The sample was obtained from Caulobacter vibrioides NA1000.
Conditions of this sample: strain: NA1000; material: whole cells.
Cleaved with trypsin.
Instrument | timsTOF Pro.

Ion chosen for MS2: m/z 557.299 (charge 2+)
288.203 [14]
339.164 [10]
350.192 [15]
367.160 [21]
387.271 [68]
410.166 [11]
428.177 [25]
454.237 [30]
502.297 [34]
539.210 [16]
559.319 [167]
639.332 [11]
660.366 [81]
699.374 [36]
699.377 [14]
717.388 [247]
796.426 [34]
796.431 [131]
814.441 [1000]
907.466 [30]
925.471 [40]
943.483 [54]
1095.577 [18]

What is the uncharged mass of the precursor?
1112.583 Da, where the mass equals 2 times (m/z − 1.00728).

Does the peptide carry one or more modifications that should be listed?
No, none.

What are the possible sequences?
GLEPGTGDVLR
Assignment confidence: near certain

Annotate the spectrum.
y2 288.20 | y7-H2O++ 350.19 | y3 387.27 | PGTGD internal 428.18 | y4 502.30 | y5 559.32 | y6 660.37 | y7-H2O 699.38 | y7 717.39 | y8-H2O 796.43 | y8 814.44 | y9-H2O 925.47 | y9 943.48

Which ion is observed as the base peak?
m/z 814.441 is assigned as y8, that is, the last 8 residues (PGTGDVLR), charge 1+.

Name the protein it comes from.
Methyltransferase (CCNA_01056, A0A0H3C6D5), residues 210 to 220.

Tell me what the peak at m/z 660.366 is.
Peak m/z 660.366 -> y6: the last 6 residues (TGDVLR), charge 1+.

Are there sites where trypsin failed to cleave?
Missed sites: 0.